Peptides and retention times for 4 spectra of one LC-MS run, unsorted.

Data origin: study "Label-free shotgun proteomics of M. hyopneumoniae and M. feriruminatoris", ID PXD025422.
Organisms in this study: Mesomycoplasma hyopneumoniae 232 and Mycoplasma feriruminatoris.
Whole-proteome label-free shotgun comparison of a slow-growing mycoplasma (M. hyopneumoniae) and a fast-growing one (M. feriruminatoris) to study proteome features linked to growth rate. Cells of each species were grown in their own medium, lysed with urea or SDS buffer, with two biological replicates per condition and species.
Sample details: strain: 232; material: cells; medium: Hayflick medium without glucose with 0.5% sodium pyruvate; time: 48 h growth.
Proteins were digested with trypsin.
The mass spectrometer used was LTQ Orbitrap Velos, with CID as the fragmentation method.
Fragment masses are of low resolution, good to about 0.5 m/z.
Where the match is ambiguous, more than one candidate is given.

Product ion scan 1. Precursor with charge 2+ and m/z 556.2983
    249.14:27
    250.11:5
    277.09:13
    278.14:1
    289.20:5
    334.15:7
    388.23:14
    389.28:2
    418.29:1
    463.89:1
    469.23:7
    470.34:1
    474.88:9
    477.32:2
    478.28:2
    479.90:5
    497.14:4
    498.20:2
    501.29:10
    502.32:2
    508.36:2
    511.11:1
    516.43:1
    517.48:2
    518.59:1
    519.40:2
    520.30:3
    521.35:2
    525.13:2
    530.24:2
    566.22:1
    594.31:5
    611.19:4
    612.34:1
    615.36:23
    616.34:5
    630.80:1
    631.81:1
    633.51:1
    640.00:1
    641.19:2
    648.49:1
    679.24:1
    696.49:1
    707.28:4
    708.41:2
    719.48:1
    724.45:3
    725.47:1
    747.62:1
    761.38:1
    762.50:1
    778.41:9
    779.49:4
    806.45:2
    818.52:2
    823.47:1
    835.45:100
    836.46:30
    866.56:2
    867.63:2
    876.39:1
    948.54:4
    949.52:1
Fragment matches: 249.14: a2, 277.09: b2, 289.20: y2, 334.15: b3, 388.23: y3, 389.28: y3 isotope, 469.23: a4, 474.88: y8++, 497.14: b4, 501.29: y4, 502.32: y4 isotope, 594.31: b5-NH3, 611.19: b5, 612.34: b5 isotope, 615.36: y5, 616.34: y5 isotope, 707.28: b6-NH3, 708.41: b6-NH3 isotope, 724.45: b6, 725.47: b6 isotope, 778.41: y6, 779.49: y6 isotope, 835.45: y7, 836.46: y7 isotope, 948.54: y8, 949.52: y8 isotope
Sequence: YLGYNLVNR [99%]
tR = 64.3 min

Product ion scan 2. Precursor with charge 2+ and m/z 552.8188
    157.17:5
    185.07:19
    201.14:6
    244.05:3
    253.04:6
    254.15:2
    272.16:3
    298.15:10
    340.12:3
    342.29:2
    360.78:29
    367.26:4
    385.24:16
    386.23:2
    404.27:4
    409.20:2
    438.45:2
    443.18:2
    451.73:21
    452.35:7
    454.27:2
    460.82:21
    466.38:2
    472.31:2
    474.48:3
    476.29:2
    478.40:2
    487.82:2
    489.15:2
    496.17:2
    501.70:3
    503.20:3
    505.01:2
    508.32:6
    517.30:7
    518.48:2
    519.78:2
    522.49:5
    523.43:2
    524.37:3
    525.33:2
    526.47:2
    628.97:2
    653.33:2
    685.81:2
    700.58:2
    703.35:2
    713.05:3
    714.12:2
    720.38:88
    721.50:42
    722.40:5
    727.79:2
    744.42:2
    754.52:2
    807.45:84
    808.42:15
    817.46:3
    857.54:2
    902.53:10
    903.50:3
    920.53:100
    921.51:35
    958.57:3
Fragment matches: 157.17: a2, 185.07: b2, 298.15: b3, 360.78: y6++, 367.26: b4-H2O, 385.24: b4, 386.23: b4 isotope, 404.27: y7++, 451.73: y8-H2O++, 460.82: y8++, 476.29: y4, 517.30: y9++, 703.35: y6-NH3, 720.38: y6, 721.50: y6 isotope, 744.42: b7, 807.45: y7, 808.42: y7 isotope, 902.53: y8-H2O, 920.53: y8, 921.51: y8 isotope, 958.57: b9
Sequence: AILSPFDLTK [99%]
tR = 83.7 min

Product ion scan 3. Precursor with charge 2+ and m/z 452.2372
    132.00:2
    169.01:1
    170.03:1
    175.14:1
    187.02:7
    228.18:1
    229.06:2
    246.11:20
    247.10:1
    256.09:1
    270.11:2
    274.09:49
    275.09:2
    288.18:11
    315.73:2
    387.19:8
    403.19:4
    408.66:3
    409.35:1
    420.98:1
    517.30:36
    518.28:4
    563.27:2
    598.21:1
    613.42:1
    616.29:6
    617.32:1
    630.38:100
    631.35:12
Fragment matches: 175.14: y1, 246.11: a2, 274.09: b2, 288.18: y2, 387.19: b3, 403.19: y3, 408.66: y6++, 517.30: y4, 518.28: y4 isotope, 616.29: b5, 617.32: b5 isotope, 630.38: y5, 631.35: y5 isotope
Sequence: SWINDLR [99%]
tR = 69.8 min

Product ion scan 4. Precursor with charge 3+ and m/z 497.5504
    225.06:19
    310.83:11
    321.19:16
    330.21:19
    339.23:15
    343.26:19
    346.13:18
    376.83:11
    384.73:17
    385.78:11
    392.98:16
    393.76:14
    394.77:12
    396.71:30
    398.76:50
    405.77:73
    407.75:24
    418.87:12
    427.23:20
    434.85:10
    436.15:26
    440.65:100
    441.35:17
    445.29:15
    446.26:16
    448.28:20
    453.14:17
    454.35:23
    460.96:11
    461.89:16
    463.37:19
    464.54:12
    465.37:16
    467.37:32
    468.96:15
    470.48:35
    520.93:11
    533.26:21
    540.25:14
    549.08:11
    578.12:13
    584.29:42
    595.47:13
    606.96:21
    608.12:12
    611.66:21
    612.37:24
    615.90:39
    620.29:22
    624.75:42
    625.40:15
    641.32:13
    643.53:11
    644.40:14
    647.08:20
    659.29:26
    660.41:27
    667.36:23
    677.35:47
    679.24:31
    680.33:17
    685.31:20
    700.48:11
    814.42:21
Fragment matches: 225.06: b2, 339.23: y7++, 343.26: b6++, 398.76: b7-H2O++, 407.75: b7++, 446.26: y4, 453.14: b4, 454.35: y9++, 533.26: y5, 584.29: b5, 620.29: y6, 644.40: b12++, 677.35: y7, 685.31: b6, 814.42: b7
Sequence: SHPMMTEGSSNQGK [99%]
tR = 19.7 min